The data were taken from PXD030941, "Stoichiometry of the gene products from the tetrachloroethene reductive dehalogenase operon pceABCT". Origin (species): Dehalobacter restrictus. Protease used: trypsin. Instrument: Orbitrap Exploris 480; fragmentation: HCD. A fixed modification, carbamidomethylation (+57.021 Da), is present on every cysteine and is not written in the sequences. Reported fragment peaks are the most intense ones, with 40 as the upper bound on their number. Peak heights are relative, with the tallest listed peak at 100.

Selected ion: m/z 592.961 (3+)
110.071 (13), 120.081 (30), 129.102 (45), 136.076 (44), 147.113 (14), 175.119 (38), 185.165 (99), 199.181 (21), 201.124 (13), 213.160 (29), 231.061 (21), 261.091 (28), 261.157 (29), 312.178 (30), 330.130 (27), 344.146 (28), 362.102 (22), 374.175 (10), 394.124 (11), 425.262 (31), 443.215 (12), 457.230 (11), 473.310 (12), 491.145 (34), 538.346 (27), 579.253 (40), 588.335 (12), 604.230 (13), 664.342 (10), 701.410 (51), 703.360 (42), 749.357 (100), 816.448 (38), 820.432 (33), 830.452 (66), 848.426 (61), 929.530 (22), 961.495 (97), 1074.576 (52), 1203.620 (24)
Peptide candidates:
#1 IVDDMELMEYLIHR: 99%
Calculated monoisotopic mass: 1775.8586 Da
Bond coverage: 11 of 13
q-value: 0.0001
Fragment ions:
110.071 13 imm(H)
120.081 30 none
129.102 45 none
136.076 44 imm(Y)
147.113 14 none
175.119 38 y1
185.165 99 a2
199.181 21 none
201.124 13 none
213.160 29 b2
231.061 21 internal DD
261.091 28 internal ME
261.157 29 none
312.178 30 y2
330.130 27 internal VDD
344.146 28 none
362.102 22 internal DDM
374.175 10 internal MEL
394.124 11 none
425.262 31 y3
443.215 12 b4
457.230 11 none
473.310 12 none
491.145 34 internal DDME
538.346 27 y4
579.253 40 none
588.335 12 none
604.230 13 none
664.342 10 none
701.410 51 y5
703.360 42 none
749.357 100 none
816.448 38 none
820.432 33 none
830.452 66 y6
848.426 61 none
929.530 22 none
961.495 97 y7
1074.576 52 y8
1203.620 24 y9
Probably co-isolated: RSDGYLGVLIDDLVNK (3+), giving y1 147.113, y2 261.157, y4 473.310, b5 579.253, y5 588.335, y6 703.360, b7 749.357, y7 816.448, b8 848.426, y8 929.530